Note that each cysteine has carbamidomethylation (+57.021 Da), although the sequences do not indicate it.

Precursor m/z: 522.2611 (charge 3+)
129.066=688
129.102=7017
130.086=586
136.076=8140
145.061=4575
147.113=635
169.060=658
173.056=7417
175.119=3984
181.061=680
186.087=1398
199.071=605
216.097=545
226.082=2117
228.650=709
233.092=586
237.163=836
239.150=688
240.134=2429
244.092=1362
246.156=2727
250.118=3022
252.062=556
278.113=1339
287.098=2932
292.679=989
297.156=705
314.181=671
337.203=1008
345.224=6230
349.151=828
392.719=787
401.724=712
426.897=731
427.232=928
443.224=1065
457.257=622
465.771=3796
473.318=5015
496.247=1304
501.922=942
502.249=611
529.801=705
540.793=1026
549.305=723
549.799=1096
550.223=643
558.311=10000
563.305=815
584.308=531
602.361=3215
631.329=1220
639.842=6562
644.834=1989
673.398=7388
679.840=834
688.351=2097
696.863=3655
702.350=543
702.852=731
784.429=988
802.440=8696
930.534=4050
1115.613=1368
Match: [Carbamyl]-ENYGQKEAEKVAR (prob. 99%)
PTMs: carbamylation on the N-terminus
Formula: C65H105N21O24
Calculated monoisotopic mass: 1563.7641 Da
Bond coverage: 12 of 12
Source protein: Farnesyl pyrophosphate synthase (FDPS, P14324)
Observed mass: 1563.761 Da
Peak identities: 558.311 = y10^2+ | 802.440 = y7 | 136.076 = Imm-Y | 173.056 = b1 | 673.398 = y6 | 639.842 = y11^2+ | 345.224 = y3 | 473.318 = y4 | 145.061 = a1 | 930.534 = y8 | 175.119 = y1 | 465.771 = y8^2+ | 696.863 = y12^2+ | 602.361 = y5 | 250.118 = internal-NY-CO | 287.098 = b2 | 246.156 = y2 | 688.351 = y12-NH3^2+ | 186.087 = internal-GQ | 1115.613 = y10 | 278.113 = internal-NY | 631.329 = y11-NH3^2+ | 549.799 = y10-NH3^2+ | 443.224 = internal-GQKE | 337.203 = y6^2+ | 292.679 = y5-H2O^2+ | 784.429 = y7-H2O | 427.232 = y11^3+ M+1 | 237.163 = y4^2+ | 349.151 = internal-YGQ | 392.719 = y7-H2O^2+ | 426.897 = y11^3+ | 549.305 = y10-H2O^2+ | 401.724 = y7^2+ | 228.650 = y4-NH3^2+ | 529.801 = y9^2+ | 314.181 = internal-GQK | 457.257 = y8-NH3^2+

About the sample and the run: Source organism: Homo sapiens. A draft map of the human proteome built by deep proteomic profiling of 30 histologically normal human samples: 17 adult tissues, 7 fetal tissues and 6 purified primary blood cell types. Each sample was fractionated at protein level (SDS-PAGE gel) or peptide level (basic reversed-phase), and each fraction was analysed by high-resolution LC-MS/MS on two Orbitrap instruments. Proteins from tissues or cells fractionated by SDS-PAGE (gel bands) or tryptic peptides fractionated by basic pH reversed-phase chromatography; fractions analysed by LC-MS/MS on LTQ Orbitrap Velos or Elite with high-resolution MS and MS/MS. Experimental condition: clinical group: histologically normal; time: fetal; material: testis; extract: basic reversed-phase peptide fractionation; method: basic reversed-phase fractionation, LTQ Orbitrap Elite; fraction: 02. Protein cleavage by trypsin. Fragmentation type: HCD.